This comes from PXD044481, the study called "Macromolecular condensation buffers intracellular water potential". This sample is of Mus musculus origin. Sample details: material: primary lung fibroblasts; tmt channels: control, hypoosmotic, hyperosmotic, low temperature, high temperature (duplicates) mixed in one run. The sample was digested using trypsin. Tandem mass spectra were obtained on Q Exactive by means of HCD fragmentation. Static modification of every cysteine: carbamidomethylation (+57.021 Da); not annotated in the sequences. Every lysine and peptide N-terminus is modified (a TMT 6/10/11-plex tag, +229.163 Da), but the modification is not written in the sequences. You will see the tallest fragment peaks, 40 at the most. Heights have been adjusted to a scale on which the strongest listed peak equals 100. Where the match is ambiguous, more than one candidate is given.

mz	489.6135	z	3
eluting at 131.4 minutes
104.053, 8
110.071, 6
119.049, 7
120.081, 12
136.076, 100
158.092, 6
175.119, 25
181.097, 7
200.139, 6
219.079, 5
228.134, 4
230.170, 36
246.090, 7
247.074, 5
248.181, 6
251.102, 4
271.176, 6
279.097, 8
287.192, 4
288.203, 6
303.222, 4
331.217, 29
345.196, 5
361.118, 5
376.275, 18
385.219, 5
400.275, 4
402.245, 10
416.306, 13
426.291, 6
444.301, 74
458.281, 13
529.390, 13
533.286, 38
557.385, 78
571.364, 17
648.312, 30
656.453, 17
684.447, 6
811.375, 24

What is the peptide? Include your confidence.
TLLVYDMNLR
Estimated confidence: 99%

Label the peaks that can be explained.
* 136.08 = immonium Y
* 557.39 = b3
* 444.30 = b2
* 533.29 = y4
* 230.17 = intact tag
* 648.31 = y5
* 331.22 = b1
* 175.12 = y1
* 811.38 = y6
* 656.45 = b4
* 416.31 = a2
* 529.39 = a3
* 402.25 = y3
* 104.05 = immonium M
* 279.10 = int(YD)
* 246.09 = int(MN)
* 271.18 = y2-NH3
* 200.14 = int(NL-CO)
* 158.09 = y1-NH3
* 426.29 = b2-H2O
* 288.20 = y2
* 219.08 = int(DM-CO)
* 361.12 = int(DMN)
* 385.22 = y3-NH3
* 247.07 = int(DM)
* 228.13 = int(NL)
* 303.22 = a1
* 251.10 = int(YD-CO)

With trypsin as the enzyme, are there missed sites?
Missed sites: 0.

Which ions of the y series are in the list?
y1, y2, y3, y4, y5 and y6.

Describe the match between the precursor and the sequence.
The mass error is +1.4 ppm, as the calculated m/z is 489.6128.

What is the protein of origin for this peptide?
THO complex subunit 7 homolog (Thoc7, Q7TMY4), residues 67 to 76.